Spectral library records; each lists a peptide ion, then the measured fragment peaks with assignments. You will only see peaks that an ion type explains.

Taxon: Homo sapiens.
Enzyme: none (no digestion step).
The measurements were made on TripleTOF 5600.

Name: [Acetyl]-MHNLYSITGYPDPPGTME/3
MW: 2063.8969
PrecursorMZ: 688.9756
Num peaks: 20
110.074 28 immonium H
136.075 94 immonium Y
279.102 19 y2
353.184 18 int PPGT
425.163 55 b3
534.221 23 y5
538.245 69 b4
565.259 19 int PDPPGT
613.258 21 y6-H2O
631.273 100 y6
701.314 33 b5
770.330 48 b6-H2O
788.337 54 b6
843.351 24 y8
901.432 17 b7
984.457 32 b8-H2O
1002.469 21 b8
1041.479 47 b9-H2O
1059.483 50 b9
1222.560 19 b10
Estimated probability: 99%

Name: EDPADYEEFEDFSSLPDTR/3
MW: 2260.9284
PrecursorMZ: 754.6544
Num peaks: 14
120.079 41 immonium F
136.075 23 immonium Y
245.078 17 b2
276.164 100 y2
324.119 11 b3-H2O
391.190 8 y3
488.249 43 y4
510.185 14 b5-H2O
688.366 18 y6
691.252 7 b6
775.396 33 y7
922.458 6 y8
1037.501 8 y9
1038.513 10 y9 13C
Estimated probability: 99%

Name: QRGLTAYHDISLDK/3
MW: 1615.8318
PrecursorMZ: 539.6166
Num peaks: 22
110.071 10 immonium H
136.073 5 immonium Y
262.137 9 y2
414.216 7 y7^2
462.262 6 y4
521.755 8 b9^2
575.341 8 y5
599.366 16 a6
627.354 26 b6
690.372 11 y6
762.427 40 a7
772.412 6 b7-H2O
790.421 45 b7
827.429 18 y7
927.467 5 b8
1042.512 20 b9
1224.615 13 b11-H2O
1337.697 5 b12-H2O
1452.713 11 b13-H2O
1470.734 16 b13
1470.756 6 y13-H2O
1616.841 100 p
Estimated probability: 99%

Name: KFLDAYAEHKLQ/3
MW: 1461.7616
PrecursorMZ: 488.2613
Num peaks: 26
120.080 33 immonium F
130.048 18 y1-NH3
136.074 48 immonium Y
266.161 30 int HK
300.153 12 int LDA
338.147 14 int AEH
376.185 17 int FLD
388.262 15 y3
395.204 17 int EHK
466.239 15 int AEHK
482.585 57 p-NH3^3
504.281 19 b4
508.289 15 y4-NH3
525.316 45 y4
557.314 15 b5-H2O
575.318 11 b5
636.336 25 y5-H2O
654.360 36 y5
725.385 42 y6
738.378 18 b6
888.458 20 y7
959.505 13 y8
1074.517 23 y9
1187.597 67 y10
1316.714 13 b11
1334.676 100 y11
Estimated probability: 99%